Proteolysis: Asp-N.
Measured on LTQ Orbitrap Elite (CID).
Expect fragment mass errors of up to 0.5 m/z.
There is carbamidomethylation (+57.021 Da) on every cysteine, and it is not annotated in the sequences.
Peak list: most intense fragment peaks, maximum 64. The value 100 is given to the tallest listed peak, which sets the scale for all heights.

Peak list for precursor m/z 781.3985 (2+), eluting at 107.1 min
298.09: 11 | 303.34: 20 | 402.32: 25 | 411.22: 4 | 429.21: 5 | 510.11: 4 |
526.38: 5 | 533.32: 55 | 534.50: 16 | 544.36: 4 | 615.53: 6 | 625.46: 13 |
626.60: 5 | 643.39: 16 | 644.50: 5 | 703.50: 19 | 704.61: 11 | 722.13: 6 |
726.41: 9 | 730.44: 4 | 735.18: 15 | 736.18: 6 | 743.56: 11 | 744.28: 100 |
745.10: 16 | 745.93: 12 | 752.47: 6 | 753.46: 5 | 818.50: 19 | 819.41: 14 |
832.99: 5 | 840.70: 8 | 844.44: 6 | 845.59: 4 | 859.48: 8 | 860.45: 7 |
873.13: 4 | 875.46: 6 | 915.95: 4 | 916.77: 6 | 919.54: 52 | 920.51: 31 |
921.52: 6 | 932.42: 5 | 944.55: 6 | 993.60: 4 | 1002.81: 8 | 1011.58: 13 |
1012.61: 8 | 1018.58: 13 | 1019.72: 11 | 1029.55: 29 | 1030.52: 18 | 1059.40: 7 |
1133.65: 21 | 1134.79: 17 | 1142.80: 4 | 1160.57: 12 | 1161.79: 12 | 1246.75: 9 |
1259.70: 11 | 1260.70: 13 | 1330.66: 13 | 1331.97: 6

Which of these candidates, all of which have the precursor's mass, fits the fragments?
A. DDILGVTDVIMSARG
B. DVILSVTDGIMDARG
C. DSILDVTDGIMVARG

Select C (DSILDVTDGIMVARG). A count of matched b and y ions gives 5 for A, 4 for B and 21 for C.

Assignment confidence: confident, 99%
Ion assignments:
298.09	b3-H2O
303.34	y3
402.32	y4
411.22	b4-H2O
429.21	b4
526.38	b5-H2O
533.32	y5
534.50	y5 iso1
544.36	b5
625.46	b6-H2O
626.60	b6-H2O iso1
643.39	b6
644.50	b6 iso1
703.50	y7
704.61	y7 iso1
726.41	b7-H2O
744.28	b14 2+ or b7
818.50	y8
859.48	b8
919.54	y9
920.51	y9 iso1
1011.58	b10-H2O
1012.61	b10-H2O iso1
1018.58	y10
1029.55	b10
1030.52	b10 iso1
1133.65	y11
1134.79	y11 iso1
1160.57	b11
1246.75	y12
1259.70	b12
1330.66	b13